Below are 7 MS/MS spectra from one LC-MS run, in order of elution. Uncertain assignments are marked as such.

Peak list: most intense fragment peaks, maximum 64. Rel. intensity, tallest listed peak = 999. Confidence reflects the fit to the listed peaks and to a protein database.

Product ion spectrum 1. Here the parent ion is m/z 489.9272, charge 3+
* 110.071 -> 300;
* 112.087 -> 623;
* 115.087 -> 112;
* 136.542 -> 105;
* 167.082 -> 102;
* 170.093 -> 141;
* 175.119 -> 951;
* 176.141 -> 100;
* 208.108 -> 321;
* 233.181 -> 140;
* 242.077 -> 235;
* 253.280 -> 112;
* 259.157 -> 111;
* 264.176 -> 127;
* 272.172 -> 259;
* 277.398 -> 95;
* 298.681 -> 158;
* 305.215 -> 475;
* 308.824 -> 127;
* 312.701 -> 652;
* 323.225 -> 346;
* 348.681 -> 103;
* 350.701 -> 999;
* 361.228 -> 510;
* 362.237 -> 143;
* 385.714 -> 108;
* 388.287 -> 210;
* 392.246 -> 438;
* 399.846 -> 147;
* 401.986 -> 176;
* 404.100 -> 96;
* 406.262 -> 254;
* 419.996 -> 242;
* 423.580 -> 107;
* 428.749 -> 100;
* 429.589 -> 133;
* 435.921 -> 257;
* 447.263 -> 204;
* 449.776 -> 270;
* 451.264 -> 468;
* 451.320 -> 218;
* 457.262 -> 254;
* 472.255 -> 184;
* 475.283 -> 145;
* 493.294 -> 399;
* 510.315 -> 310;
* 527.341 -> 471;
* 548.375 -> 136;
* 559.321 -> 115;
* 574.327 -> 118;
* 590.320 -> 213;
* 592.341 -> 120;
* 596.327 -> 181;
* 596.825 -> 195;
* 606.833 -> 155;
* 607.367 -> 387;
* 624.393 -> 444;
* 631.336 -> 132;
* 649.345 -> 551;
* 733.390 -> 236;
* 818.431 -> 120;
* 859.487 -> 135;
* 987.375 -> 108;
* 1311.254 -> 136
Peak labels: 175.12 -> y1, 312.70 -> y5++, 112.09 -> immonium R-NH3, 649.35 -> b4-H3PO4, 361.23 -> y6++, 305.22 -> whole tag, 527.34 -> y4, 624.39 -> y5, 493.29 -> b2, 607.37 -> y5-NH3, 510.32 -> y4-NH3, 406.26 -> b1, 475.28 -> b2-H2O, 264.18 -> y4++
First choice: (tmtpro)-TSSS(ph)PPPVRR
Estimated confidence: highly likely, 90%
Next best: (tmtpro)-TSS(ph)SPPPVRR (less likely, 10%)

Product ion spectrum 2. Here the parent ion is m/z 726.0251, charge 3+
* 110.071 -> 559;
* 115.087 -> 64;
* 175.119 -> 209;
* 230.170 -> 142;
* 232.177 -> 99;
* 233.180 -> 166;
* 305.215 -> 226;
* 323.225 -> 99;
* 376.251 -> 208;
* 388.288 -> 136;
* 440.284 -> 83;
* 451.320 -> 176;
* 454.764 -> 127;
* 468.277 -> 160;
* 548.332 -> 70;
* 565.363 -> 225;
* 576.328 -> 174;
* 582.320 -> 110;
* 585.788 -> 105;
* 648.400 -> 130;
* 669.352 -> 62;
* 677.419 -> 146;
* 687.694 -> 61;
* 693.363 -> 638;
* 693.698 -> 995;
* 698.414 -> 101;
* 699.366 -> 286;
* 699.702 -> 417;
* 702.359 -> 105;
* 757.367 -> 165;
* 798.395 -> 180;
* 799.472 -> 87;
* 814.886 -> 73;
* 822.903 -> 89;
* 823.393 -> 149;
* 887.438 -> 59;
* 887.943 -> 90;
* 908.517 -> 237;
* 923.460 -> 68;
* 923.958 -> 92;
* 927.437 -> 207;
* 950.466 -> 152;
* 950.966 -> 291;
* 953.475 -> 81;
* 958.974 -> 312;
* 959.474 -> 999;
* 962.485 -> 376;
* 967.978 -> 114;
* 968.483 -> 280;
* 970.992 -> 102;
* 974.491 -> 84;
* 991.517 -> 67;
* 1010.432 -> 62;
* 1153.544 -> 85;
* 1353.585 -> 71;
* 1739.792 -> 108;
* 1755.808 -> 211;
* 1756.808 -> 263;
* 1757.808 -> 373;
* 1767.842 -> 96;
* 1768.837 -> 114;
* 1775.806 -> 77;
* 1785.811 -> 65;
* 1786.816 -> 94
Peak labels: 693.70 -> precursor-H3PO4+++ iso1, 693.36 -> precursor-H3PO4+++, 908.52 -> y5-H3PO4, 305.22 -> whole tag, 565.36 -> y2, 927.44 -> b5, 798.40 -> b4, 451.32 -> y1, 576.33 -> y7-H3PO4++, 757.37 -> b10-H3PO4++, 468.28 -> b1, 648.40 -> y3-H3PO4, 454.76 -> y5-H3PO4++, 582.32 -> b2, 585.79 -> b7++, 1153.54 -> b7-NH3, 440.28 -> a1, 548.33 -> y2-NH3, 669.35 -> b3
First choice: (tmtpro)-YNSEESRPYT(ph)NK(tmtpro)
Estimated confidence: almost certain, 99%
Next best: none

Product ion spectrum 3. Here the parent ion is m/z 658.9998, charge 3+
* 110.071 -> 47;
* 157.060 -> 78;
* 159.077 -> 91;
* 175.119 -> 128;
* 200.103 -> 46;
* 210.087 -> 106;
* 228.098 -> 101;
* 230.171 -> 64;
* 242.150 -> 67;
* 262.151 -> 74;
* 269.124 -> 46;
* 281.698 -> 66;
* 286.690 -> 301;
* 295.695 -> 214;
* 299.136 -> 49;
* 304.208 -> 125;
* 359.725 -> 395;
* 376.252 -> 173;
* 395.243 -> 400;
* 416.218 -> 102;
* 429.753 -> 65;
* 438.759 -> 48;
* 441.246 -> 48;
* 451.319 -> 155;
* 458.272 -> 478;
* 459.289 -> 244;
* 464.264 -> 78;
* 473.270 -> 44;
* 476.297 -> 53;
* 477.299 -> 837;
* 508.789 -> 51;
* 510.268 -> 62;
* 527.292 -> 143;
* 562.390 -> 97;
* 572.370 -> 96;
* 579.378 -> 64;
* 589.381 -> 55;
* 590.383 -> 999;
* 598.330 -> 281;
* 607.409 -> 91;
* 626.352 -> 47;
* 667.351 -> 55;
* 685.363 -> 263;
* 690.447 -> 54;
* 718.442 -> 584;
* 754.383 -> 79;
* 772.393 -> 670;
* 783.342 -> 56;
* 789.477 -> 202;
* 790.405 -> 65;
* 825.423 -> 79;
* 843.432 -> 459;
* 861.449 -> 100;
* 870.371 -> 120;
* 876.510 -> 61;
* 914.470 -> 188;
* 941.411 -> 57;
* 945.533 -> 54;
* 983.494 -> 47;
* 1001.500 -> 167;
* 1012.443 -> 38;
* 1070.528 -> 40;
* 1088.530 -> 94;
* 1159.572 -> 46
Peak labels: 590.38 -> b3, 477.30 -> b2, 772.39 -> y8-H3PO4, 718.44 -> b4, 458.27 -> y4, 843.43 -> y9-H3PO4, 598.33 -> y6-H3PO4, 685.36 -> y7-H3PO4, 459.29 -> b2-H2O, 789.48 -> b5, 914.47 -> y10-H3PO4, 376.25 -> b1, 1001.50 -> y11-H3PO4, 527.29 -> y5-H3PO4, 175.12 -> y1, 870.37 -> y8, 562.39 -> a3, 572.37 -> b3-H2O, 1088.53 -> y12-H3PO4, 159.08 -> AS internal, 262.15 -> y2, 242.15 -> LQ internal, 876.51 -> b6, 941.41 -> y9, 783.34 -> y7, 690.45 -> a4, 945.53 -> b7-H2O, 441.25 -> y4-NH3, 1159.57 -> y13-H3PO4, 200.10 -> QA internal, 1012.44 -> y10
First choice: (tmtpro)-ATLQASSAASSAS(ph)PVSR
Estimated confidence: almost certain, 99%
Next best: none

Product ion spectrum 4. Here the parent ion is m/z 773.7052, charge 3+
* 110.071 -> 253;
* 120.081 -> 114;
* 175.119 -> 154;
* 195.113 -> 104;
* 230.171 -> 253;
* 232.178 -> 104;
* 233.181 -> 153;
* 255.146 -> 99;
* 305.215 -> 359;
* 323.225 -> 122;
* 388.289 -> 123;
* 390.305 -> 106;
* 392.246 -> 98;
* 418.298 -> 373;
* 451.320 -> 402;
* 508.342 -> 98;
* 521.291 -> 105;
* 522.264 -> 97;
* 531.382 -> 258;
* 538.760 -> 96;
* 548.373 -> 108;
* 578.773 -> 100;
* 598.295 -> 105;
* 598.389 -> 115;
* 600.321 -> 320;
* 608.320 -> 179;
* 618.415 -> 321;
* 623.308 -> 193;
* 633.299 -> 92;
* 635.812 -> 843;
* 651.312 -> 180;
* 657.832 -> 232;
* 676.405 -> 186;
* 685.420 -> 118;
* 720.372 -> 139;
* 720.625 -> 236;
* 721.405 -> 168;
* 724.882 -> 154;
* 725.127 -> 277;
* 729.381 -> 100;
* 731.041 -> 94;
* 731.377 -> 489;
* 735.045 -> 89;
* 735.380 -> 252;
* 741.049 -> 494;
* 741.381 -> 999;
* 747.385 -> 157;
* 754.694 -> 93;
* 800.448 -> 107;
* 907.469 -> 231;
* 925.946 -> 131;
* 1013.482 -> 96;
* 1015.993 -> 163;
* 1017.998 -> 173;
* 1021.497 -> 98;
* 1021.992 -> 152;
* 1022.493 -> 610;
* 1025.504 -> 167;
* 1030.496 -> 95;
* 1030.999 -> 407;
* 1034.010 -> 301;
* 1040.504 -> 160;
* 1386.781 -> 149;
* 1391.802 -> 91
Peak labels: 741.38 -> precursor-H3PO4+++ iso1, 1022.49 -> b7, 741.05 -> precursor-H3PO4+++, 451.32 -> y1, 305.22 -> whole tag, 600.32 -> y8-H3PO4++, 657.83 -> y9-H3PO4++, 907.47 -> b6, 608.32 -> b3, 721.41 -> b4, 685.42 -> y3, 598.39 -> y2, 120.08 -> immonium F, 800.45 -> y4, 521.29 -> b2, 392.25 -> b1
First choice: (tmtpro)-SESLADDSS(ph)SRDSFK(tmtpro)
Estimated confidence: about even, 45%
Next best: (tmtpro)-SESLADDSSS(ph)RDSFK(tmtpro) (less likely, 35%); (tmtpro)-SESLADDS(ph)SSRDSFK(tmtpro) (less likely, 20%)

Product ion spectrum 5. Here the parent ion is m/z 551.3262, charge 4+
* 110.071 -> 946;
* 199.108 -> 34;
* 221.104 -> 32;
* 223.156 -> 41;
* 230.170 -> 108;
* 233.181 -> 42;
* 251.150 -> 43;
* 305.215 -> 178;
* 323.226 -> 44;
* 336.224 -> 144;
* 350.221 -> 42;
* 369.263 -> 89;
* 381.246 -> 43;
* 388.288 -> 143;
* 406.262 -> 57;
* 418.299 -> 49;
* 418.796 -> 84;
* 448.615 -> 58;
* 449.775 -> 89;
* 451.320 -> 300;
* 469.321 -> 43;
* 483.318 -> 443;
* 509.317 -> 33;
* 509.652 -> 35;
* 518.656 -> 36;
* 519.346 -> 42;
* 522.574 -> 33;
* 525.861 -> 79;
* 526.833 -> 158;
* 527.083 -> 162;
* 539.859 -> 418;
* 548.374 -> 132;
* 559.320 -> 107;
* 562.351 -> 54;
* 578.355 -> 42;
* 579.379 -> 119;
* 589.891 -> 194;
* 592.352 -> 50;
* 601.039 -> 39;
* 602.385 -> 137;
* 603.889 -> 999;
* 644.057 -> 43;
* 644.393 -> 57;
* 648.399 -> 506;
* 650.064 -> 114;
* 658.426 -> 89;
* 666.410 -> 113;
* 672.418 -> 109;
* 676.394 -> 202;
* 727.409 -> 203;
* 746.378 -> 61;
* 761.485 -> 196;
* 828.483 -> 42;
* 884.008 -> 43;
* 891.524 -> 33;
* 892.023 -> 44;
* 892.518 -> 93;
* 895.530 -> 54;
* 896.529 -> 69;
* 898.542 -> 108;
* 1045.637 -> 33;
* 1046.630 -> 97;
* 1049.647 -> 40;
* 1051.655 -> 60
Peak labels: 603.89 -> b5++, 110.07 -> immonium H, 648.40 -> y3-H3PO4, 483.32 -> b3++, 539.86 -> b4++, 451.32 -> y1, 761.49 -> y4-H3PO4, 305.22 -> whole tag, 527.08 -> precursor-H3PO4++++ iso1, 526.83 -> precursor-H3PO4++++, 579.38 -> y2, 672.42 -> b6++, 898.54 -> y5-H3PO4, 369.26 -> b1++, 449.78 -> y5-H3PO4++, 418.80 -> b2++, 746.38 -> y3, 448.62 -> b6+++, 562.35 -> y2-NH3, 251.15 -> HI internal, 381.25 -> y4-H3PO4++, 223.16 -> HI-CO internal
First choice: (tmtpro)-K(tmtpro)VELQHIS(ph)QK(tmtpro)
Estimated confidence: almost certain, 99%
Next best: none

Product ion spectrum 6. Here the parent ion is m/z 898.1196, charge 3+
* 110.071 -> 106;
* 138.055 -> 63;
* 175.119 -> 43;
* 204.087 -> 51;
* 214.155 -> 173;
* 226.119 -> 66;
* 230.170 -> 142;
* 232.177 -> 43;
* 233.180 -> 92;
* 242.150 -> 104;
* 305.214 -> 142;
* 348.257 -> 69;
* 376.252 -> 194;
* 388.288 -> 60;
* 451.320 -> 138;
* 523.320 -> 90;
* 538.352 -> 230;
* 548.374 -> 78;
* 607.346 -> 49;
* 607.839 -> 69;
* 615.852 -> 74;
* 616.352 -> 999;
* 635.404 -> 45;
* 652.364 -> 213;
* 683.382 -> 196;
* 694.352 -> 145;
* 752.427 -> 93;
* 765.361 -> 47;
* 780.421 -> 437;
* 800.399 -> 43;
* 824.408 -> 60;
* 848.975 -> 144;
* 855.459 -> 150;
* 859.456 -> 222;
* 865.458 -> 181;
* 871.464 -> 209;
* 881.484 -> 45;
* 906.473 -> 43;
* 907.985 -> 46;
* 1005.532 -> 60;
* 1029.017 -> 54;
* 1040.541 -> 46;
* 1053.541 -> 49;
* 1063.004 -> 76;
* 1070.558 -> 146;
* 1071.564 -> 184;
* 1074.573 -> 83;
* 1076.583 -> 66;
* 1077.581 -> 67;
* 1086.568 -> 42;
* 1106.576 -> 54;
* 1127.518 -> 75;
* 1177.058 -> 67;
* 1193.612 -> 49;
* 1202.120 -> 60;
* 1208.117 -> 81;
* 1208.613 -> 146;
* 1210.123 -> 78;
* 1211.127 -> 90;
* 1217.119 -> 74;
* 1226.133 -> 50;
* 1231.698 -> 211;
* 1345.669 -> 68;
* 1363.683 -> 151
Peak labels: 616.35 -> y8++, 780.42 -> b4, 538.35 -> y2, 859.46 -> b5-H2O, 652.36 -> b3, 1231.70 -> y8, 376.25 -> b1, 865.46 -> precursor-H3PO4+++, 1363.68 -> b10-H3PO4, 694.35 -> PPRDLD internal, 305.21 -> whole tag, 451.32 -> y1, 752.43 -> a4, 523.32 -> b2, 607.84 -> y8-NH3++, 348.26 -> a1, 226.12 -> QP internal, 1005.53 -> b6, 1106.58 -> b7, 1029.02 -> b16-H3PO4++, 607.35 -> y8-H2O++, 1193.61 -> b8, 907.99 -> y14-H3PO4++, 881.48 -> y5
First choice: (tmtpro)-AFEQPQTSST(ph)PPRDLDSK(tmtpro)
Estimated confidence: more likely than not, 80%
Next best: (tmtpro)-AFEQPQTSS(ph)TPPRDLDSK(tmtpro) (less likely, 15%)

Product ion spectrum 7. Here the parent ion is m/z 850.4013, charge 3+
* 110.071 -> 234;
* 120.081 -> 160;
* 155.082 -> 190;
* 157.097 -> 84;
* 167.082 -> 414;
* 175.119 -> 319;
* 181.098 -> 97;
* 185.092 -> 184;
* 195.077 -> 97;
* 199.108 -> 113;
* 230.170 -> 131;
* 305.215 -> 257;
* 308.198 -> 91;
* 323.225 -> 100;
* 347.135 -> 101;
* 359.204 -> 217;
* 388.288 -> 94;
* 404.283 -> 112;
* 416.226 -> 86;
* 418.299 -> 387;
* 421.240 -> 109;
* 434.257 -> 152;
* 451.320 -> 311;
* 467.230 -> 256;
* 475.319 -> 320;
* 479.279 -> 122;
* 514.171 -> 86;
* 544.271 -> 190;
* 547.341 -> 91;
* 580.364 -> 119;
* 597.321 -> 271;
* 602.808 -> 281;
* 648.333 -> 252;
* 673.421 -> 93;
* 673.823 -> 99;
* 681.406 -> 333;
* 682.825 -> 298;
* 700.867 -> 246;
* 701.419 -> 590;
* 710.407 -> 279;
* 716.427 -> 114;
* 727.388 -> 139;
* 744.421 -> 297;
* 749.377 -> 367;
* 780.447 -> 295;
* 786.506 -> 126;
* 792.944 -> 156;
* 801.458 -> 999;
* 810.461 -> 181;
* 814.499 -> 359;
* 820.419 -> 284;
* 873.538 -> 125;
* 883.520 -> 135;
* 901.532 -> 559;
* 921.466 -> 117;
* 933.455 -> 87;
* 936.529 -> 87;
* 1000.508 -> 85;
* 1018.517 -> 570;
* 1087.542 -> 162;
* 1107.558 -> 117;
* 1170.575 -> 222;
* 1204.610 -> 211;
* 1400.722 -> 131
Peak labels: 701.42 -> b4, 1018.52 -> y10, 901.53 -> b6, 418.30 -> b1, 749.38 -> y7, 814.50 -> b5, 475.32 -> b2, 175.12 -> y1, 820.42 -> y8, 305.22 -> whole tag, 648.33 -> y6, 359.20 -> y3, 544.27 -> y5-NH3, 1087.54 -> y11-H3PO4, 883.52 -> b6-H2O, 786.51 -> a5, 873.54 -> a6, 921.47 -> y9, 673.42 -> a4, 1000.51 -> y10-H2O
First choice: (tmtpro)-LGPELSPS(ph)PTS(ph)PTATSTTPSR via the M+1 peak
Estimated confidence: highly likely, 85%
Next best: (tmtpro)-LGPELSPSPT(ph)S(ph)PTATSTTPSR via the M+1 peak (less likely, 10%)

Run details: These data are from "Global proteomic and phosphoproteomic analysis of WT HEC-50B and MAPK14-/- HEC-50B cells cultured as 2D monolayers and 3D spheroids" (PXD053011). Species: Homo sapiens. Recorded for this sample: strain: HEC-50B; material: cells; time: 12 days culture; extract: phosphopeptides (Fe-NTA enrichment); mixed conditions: wild type and MAPK14 knockout, 2D monolayer and 3D spheroid; fraction: 2. The digestion used trypsin. Fragment spectra were generated by HCD and measured on Orbitrap Exploris 480.